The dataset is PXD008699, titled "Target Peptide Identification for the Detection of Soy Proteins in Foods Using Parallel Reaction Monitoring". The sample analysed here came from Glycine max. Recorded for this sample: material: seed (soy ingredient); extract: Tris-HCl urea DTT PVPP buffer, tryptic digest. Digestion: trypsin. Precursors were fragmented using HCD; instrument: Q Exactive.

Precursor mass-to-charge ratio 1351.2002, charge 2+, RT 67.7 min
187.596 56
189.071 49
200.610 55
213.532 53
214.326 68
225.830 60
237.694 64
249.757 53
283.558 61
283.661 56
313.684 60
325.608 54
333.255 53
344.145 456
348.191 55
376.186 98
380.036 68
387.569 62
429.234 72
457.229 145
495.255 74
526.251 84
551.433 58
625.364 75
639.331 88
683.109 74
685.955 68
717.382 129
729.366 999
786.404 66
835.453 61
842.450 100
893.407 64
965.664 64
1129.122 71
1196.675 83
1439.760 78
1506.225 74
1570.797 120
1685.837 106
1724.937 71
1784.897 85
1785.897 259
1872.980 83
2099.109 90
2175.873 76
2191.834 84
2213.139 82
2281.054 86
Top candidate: DLDIFLSIVDMNEGALLLPHFNSK (confident, 99%)
Theoretical neutral mass: 2700.3833 Da
Precursor mass error: +0.9 ppm
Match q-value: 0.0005
Order not shown by the fragments: D1-D3, F5-L6, S7-I8, N12-E13, G14-L17, P19-H20, N22-K24
Peak identities:
- b3, 344.15
- y3, 348.19
- int. DIF, 376.19
- a4, 429.23
- b4, 457.23
- y4, 495.26
- b6, 717.38
- y6, 729.37
- b7-H2O, 786.40
- y7, 842.45
- y11, 1196.68
- y13, 1439.76
- y14, 1570.80
- y15, 1685.84
- y16, 1784.90